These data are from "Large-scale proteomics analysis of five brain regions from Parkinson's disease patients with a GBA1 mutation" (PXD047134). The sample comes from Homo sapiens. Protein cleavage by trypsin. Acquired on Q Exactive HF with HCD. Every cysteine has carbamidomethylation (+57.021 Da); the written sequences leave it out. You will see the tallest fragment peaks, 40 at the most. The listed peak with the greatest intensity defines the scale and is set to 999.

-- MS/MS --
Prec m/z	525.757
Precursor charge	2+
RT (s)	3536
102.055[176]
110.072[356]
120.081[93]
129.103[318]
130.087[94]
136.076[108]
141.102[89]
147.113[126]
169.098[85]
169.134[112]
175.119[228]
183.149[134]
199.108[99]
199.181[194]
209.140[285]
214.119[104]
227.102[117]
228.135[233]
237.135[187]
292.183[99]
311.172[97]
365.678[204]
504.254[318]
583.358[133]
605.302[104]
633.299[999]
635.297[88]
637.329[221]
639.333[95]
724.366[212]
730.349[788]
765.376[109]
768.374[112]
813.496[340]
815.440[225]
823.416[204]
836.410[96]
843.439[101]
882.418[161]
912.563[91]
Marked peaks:
- 175.119: y1 +R
- 639.333: y5
- 768.374: y6 +E
- 882.418: y7 +N
- 169.098: b2 +AP
- 141.102: a2
- 102.055: immonium E
- 136.076: immonium Y
Best candidate: APNEMLYGR - 0.80
Observed mass: 1049.499 Da